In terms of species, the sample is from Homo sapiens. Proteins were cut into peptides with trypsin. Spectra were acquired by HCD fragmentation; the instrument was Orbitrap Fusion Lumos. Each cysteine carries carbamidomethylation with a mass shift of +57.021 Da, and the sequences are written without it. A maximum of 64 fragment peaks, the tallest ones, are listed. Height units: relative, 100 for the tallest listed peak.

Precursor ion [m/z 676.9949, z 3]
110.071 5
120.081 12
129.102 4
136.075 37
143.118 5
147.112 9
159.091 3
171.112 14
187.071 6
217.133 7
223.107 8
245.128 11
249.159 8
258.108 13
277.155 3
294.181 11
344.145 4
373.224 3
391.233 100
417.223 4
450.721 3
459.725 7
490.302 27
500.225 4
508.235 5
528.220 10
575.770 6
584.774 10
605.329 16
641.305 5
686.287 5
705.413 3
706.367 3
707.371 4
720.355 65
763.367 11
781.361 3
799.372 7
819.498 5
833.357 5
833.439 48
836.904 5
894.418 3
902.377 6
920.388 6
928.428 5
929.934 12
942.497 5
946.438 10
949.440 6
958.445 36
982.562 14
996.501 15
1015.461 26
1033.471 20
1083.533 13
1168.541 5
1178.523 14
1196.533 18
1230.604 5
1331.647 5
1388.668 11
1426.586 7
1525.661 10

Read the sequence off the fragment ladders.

The precursor's neutral mass is 2027.963 Da, given m/z 676.9949 and charge 3+.

y series, C-terminal residue first, counted from water plus a proton (19.018):
y1 147.112: +128.094 = K
y2 294.181: +147.069 = F
y3 391.233: +97.052 = P
y4 490.302: +99.069 = V
y5 605.329: +115.027 = D
y6 720.355: +115.026 = D
y7 833.439: +113.084 = L/I
y8 996.501: +163.062 = Y
y9 1083.533: +87.032 = S
y10 1230.604: +147.071 = F
y11 1331.647: +101.043 = T
y12 1388.668: +57.021 = G
Step from the final y ion to the whole peptide (MH+): 640.30 = a gap, not read here

b ladder (N-terminus first), start = proton (1.007):
b2 171.112: +170.105 = a gap that could be A + V, or G + L/I
b 641.305: +470.193 = a gap, not read here
b 799.372: +158.067 = a gap that could be A + S, or G + T
b 946.438: +147.066 = F
b 1033.471: +87.033 = S
b 1196.533: +163.062 = Y

So far the sequence reads <gap 170.105><gap 470.193>GTFSYLDDVPFK, with masses in place of the unread parts. Each L may be isoleucine.

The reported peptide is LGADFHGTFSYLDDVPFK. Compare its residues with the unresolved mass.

LG accounts for the 170.105 gap (calc. 170.106).
ADFH accounts for the 470.193 gap (calc. 470.191).
Whole peptide: calculated 2027.963 Da, measured 2027.963.

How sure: almost certain
Peak assignments: Imm-H at 110.071; Imm-F at 120.081; y1-H2O at 129.102; Imm-Y at 136.075; a2 at 143.118; y1 at 147.112; b2 at 171.112; internal-AD at 187.071; internal-PF-CO at 217.133; internal-PF at 245.128; y2-NH3 at 277.155; y2 at 294.181; internal-LDD at 344.145; y3-H2O at 373.224; y3 at 391.233; y7^2+ at 417.223; y4 at 490.302; b10-H2O^2+ at 508.235; y5 at 605.329; b6 at 641.305; y6 at 720.355; y13^2+ at 763.367; b8-H2O at 781.361; b8 at 799.372; y7 at 833.439; y14^2+ at 836.904; y15^2+ at 894.418; b9-H2O at 928.428; y16^2+ at 929.934; b9 at 946.438; y17-H2O^2+ at 949.440; y17^2+ at 958.445; y8 at 996.501; b10-H2O at 1015.461; b10 at 1033.471; y9 at 1083.533; a11 at 1168.541; b11-H2O at 1178.523; b11 at 1196.533; y10 at 1230.604; y11 at 1331.647; y12 at 1388.668